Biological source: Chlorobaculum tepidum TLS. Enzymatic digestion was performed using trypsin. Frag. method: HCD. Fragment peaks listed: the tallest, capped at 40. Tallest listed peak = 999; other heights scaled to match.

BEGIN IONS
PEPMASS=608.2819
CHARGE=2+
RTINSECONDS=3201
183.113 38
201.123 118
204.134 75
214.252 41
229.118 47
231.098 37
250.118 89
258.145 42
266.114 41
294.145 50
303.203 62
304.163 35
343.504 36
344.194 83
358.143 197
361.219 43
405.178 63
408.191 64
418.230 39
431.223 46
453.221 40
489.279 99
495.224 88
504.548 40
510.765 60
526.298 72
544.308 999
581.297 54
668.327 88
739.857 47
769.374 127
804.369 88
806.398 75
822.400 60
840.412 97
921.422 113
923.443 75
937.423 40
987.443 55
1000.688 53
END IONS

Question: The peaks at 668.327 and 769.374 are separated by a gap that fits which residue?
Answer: Here the gap is 101.047, a match for threonine (T) with its residue mass of 101.048.

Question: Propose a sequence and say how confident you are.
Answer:
1) EVM[Oxidation]ATSYDGVK, confident, 99%

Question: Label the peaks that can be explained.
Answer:
201.123  a2
229.118  b2
303.203  y3
358.143  b3-H2O
418.230  y4
581.297  y5
668.327  y6
769.374  y7
822.400  y8-H2O
840.412  y8
923.443  y9-CH4SO
987.443  y9

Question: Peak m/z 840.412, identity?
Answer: You are looking at y8 at m/z 840.412, which corresponds to the last 8 residues (ATSYDGVK), charge 1+.

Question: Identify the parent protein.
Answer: prolyl oligopeptidase (CT1301, Q8KCV9), residues 434 to 444.

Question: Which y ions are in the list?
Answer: y3, y4, y5, y6, y7, y8 and y9.